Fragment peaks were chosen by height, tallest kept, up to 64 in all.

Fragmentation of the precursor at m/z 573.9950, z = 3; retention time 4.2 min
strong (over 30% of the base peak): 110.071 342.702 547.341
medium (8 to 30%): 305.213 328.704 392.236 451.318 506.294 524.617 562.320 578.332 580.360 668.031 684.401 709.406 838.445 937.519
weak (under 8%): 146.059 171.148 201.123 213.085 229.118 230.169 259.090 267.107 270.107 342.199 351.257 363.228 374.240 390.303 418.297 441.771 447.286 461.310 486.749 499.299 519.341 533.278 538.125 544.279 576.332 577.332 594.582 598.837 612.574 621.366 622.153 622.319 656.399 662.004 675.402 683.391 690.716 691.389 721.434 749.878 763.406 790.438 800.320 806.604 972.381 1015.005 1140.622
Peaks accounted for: [(451.318, "y1"), (580.360, "y2"), (709.406, "y3"), (838.445, "y4"), (937.519, "y5"), (418.297, "b1"), (547.341, "b2"), (684.401, "b3"), (342.702, "b3 2+"), (392.236, "b4 2+"), (441.771, "b5 2+"), (506.294, "b6 2+"), (1140.622, "b7"), (691.389, "y3-H2O"), (390.303, "a1"), (519.341, "a2"), (656.399, "a3"), (201.123, "internal-VE-CO"), (229.118, "internal-VE"), (259.090, "internal-EE"), (267.107, "internal-EH"), (110.071, "imm H"), (305.213, "whole tag")]
Peptide matches:
* (+304.21)-LEHVVEEEK(+304.21): very strong, 99%
Modified residues: a TMTpro tag on the N-terminus and a TMTpro tag on K9 | Chemical formula: C64[13C]14H128N14[15N]4O24 | Error: -4.0 ppm | Matched intensity: 64% | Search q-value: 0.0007 | Taxon: Homo sapiens | Precursor neutral mass: 1718.963 Da | Order not fixed by the main ion series: none

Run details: organism=Homo sapiens. Sample details: run type: fraction series; material: spinal cord tissue; extract: high-pH reversed-phase peptide fraction; fraction: 54. The protease here was trypsin. For these measurements the instrument was Orbitrap Astral and fragmentation was done by HCD.